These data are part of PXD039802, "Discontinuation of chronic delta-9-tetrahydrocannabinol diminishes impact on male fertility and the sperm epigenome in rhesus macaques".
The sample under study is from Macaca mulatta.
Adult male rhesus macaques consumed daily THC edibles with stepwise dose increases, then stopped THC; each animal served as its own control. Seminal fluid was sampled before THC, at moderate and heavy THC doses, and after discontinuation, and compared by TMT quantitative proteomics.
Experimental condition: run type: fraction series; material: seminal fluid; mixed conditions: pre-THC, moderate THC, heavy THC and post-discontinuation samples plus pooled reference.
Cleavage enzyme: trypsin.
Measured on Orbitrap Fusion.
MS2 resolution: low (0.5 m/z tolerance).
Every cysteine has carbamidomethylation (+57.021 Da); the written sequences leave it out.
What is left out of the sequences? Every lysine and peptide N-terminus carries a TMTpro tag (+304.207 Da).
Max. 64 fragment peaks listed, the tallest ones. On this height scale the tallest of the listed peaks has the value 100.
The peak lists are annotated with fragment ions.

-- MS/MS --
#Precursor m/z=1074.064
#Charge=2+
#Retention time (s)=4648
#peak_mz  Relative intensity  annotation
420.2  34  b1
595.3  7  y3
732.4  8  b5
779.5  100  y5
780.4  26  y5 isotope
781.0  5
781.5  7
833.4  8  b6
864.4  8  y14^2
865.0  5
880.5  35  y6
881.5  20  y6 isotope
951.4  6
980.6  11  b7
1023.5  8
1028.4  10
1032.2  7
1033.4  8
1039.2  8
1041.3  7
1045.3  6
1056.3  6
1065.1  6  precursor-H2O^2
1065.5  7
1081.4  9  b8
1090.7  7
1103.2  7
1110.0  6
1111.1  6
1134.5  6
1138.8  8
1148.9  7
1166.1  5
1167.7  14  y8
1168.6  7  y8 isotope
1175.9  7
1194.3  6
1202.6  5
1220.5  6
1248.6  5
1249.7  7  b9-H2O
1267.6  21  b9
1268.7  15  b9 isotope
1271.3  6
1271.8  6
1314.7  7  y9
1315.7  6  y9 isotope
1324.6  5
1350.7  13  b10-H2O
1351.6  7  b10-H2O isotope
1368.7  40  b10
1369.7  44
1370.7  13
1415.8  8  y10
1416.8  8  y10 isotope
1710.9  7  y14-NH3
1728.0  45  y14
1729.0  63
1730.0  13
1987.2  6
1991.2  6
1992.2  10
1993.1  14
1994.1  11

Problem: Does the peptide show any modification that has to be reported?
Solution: No.

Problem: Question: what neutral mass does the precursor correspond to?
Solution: 2146.113 Da, obtained as 2 × (m/z − 1.00728).

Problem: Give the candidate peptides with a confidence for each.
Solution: {"DPSGATFTWTPSSGK": 0.99}

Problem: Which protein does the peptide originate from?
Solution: Ig-like domain-containing protein (H9H2V9), residues 154 to 168 (shared; other genes: 1).

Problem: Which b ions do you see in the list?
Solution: b1, b5, b6, b7, b8, b9 and b10.

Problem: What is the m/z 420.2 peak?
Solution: For m/z 420.2, the assignment is b1: the first residue (D), charge 1+.

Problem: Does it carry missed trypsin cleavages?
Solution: None were missed.